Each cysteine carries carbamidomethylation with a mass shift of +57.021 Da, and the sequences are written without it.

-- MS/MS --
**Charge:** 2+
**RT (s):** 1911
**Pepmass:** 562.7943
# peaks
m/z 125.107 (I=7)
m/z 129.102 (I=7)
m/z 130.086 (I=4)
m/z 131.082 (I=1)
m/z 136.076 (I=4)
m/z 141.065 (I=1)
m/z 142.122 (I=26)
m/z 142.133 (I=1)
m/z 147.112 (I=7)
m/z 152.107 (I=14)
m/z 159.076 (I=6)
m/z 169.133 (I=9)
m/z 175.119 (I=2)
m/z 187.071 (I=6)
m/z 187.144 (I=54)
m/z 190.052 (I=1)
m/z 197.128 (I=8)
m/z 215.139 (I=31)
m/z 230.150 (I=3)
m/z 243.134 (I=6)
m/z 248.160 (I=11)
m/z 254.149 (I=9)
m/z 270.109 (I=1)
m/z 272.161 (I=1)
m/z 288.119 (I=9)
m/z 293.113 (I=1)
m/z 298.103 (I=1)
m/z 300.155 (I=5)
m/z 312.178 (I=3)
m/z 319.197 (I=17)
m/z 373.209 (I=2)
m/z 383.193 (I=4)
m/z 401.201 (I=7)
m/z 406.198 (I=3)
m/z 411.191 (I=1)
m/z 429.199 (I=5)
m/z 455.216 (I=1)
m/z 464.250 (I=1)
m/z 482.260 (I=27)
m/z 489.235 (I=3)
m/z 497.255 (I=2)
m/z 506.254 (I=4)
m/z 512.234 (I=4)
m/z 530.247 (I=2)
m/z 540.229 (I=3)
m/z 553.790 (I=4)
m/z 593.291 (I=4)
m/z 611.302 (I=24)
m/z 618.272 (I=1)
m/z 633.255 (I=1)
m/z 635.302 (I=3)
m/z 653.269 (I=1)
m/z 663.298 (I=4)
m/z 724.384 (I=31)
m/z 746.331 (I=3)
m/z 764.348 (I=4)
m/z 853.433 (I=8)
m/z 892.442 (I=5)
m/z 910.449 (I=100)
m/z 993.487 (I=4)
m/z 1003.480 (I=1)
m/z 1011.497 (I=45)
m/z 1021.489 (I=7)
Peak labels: 147.112 y1 +K, 248.160 y2 +T, 319.197 y3 +A, 482.260 y4 +Y, 611.302 y5 +E, 724.384 y6 +L, 853.433 y7 +E, 910.449 y8 +G, 1011.497 y9 +T, 506.254 y9²⁺, 215.139 b2 +LT, 272.161 b3 +G, 401.201 b4 +E, 129.102 y1-H2O, 130.086 y1-NH3, 230.150 y2-H2O, 464.250 y4-H2O, 593.291 y5-H2O, 892.442 y8-H2O, 993.487 y9-H2O, 197.128 b2-H2O, 254.149 b3-H2O, 383.193 b4-H2O, 187.144 a2, 373.209 a4, 553.790 prec-H2O²⁺, 131.082 int TG-CO, 141.065 int TG-H2O, 159.076 int TG, 187.071 int GE, 243.134 int EL, 270.109 int TGE-H2O, 288.119 int TGE, 293.113 int EY, 300.155 int GEL, 406.198 int LEY, 429.199 int GELE, 136.076 immonium Y
First choice: LTGELEYATK (99%)
Explained intensity: 81% | Bonds covered: 9 of 9 | From protein: PITH domain-containing protein 1 (PITHD1, Q9GZP4) | Position in protein: 133-142 | Protein's organism: Homo sapiens

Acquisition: Organism: Homo sapiens. Fragmentation technique: HCD.